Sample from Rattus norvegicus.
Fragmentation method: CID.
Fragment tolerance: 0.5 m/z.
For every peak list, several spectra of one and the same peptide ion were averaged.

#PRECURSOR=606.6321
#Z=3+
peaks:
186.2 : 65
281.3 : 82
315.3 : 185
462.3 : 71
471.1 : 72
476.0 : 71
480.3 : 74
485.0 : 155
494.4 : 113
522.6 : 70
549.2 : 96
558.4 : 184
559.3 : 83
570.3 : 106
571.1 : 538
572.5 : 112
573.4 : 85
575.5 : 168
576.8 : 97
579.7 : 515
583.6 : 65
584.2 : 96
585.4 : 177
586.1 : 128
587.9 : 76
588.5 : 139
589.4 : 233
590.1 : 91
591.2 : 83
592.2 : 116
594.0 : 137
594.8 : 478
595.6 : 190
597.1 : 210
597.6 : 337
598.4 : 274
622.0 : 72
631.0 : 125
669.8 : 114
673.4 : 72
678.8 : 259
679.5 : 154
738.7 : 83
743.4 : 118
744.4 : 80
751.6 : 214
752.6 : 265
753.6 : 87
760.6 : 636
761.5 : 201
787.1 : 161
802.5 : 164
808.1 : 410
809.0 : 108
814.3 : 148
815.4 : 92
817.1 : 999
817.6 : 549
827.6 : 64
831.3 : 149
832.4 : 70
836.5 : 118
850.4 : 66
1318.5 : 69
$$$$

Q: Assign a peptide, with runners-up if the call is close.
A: GKLYWSDHGTDSGVPAK
Certainty: near certain

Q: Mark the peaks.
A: 817.1 y15++, 760.6 y14++, 808.1 y15-H2O++, 752.6 b14++, 678.8 y13++, 751.6 y14-H2O++, 315.3 y3, 558.4 y6, 485.0 y10++, 831.3 y9, 586.1 y12++, 631.0 b11++, 743.4 b14-H2O++, 836.5 b16++, 494.4 b8++, 559.3 y6 isotope, 281.3 b3-H2O, 587.9 y16+++, 471.1 y5, 622.0 b11-H2O++, 673.4 y7, 476.0 y10-H2O++, 462.3 b4, 850.4 b7, 186.2 b2, 827.6 b16-H2O++

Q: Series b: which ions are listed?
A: b2, b4, b7, b8, b11, b14 and b16.

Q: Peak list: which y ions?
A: y3, y5, y6, y7, y9, y10, y12, y13, y14, y15 and y16.

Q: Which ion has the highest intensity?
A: The ion y15++ gives the peak at m/z 817.1; it corresponds to the last 15 residues (LYWSDHGTDSGVPAK), charge 2+.